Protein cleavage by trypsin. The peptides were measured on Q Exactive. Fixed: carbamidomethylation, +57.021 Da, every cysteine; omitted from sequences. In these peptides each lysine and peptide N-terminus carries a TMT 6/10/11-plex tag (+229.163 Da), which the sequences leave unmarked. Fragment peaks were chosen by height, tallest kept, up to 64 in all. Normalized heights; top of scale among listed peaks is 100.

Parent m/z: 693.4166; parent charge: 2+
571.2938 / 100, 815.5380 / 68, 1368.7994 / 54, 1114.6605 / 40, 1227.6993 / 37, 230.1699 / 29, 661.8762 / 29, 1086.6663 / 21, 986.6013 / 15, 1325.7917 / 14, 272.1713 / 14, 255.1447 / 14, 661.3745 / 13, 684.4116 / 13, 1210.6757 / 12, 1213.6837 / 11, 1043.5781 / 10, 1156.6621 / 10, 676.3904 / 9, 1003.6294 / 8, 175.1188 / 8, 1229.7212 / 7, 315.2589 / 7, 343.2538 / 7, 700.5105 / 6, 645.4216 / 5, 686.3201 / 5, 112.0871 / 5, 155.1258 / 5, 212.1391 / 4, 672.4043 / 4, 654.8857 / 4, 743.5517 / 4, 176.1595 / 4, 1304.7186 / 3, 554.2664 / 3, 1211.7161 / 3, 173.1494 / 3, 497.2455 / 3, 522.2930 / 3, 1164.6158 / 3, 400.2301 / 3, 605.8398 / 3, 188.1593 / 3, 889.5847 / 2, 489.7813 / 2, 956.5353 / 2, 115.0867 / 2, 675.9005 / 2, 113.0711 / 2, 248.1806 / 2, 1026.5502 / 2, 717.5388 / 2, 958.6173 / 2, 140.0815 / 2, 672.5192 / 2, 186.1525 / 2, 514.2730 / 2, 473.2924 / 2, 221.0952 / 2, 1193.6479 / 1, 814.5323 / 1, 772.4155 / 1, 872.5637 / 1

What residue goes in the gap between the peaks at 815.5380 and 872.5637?
The gap comes to 57.0257. The residue that fits is glycine (G), residue mass 57.0215.

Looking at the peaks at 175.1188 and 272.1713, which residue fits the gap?
The difference is 97.0525, which corresponds to proline (P), residue mass 97.0528.

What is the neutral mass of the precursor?
With 1.00728 as the proton mass, (m/z − 1.00728) × 2 = 1384.819 Da.

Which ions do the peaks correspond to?
175.12 y1, 272.17 y2, 400.23 y3, 514.27 y4, 571.29 y5, 686.32 y6, 1043.58 y7, 522.29 y7^2+, 343.25 b1, 700.51 b2, 815.54 b3, 872.56 b4, 986.60 b5, 1114.66 b6, 1211.72 b7, 255.14 y2-NH3, 497.25 y4-NH3, 554.27 y5-NH3, 1026.55 y7-NH3, 315.26 a1, 672.52 a2, 1086.67 a6, 684.41 parent-H2O^2+, 473.29 KD internal, 112.09 imm. R-NH3, 230.17 intact tag

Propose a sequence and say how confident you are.
  IKDGNQPR (99%)

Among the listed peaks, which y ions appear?
y1, y2, y3, y4, y5, y6 and y7.

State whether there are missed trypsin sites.
Yes, 1; the enzyme did not cut after K2.

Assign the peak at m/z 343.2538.
m/z 343.2538 is assigned as b1, that is, the first residue (I), charge 1+.